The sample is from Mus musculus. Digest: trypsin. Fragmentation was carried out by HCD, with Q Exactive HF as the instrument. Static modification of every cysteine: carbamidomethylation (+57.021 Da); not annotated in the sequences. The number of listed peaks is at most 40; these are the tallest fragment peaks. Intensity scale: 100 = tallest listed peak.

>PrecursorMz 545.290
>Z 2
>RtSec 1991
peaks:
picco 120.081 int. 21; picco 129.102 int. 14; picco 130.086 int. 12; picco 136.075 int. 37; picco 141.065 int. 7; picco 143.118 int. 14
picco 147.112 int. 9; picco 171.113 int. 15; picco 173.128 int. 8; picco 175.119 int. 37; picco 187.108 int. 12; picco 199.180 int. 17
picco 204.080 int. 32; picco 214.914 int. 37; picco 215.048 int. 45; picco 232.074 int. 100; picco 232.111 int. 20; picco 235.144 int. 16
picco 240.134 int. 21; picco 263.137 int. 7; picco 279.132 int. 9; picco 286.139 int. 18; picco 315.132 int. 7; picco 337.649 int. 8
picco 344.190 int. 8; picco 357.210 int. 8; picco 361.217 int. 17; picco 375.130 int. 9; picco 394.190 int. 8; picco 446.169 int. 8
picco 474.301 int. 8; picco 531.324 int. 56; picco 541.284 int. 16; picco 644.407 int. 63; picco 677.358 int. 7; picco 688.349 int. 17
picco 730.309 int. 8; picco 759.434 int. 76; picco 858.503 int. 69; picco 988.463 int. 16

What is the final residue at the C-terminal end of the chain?
That is arginine (R).

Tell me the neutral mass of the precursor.
Evaluating 2 × (m/z − 1.00728) gives 1088.565 Da.

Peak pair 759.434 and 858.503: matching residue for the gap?
Subtraction gives 99.069, which matches the residue mass of valine (V) (99.068).

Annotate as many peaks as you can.
175.12 (y1), 361.22 (y3), 474.30 (y4), 531.32 (y5), 644.41 (y6), 759.43 (y7), 858.50 (y8), 232.07 (b2), 446.17 (b4), 344.19 (y3-17), 204.08 (a2), 143.12 (internal-LG-28), 171.11 (internal-LG), 187.11 (internal-SV), 286.14 (internal-DLG), 357.21 (internal-GISV), 375.13 (internal-CVD)

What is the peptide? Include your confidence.
ACVDLGISVR
Probability: 99%
Lower-ranked matches: n/a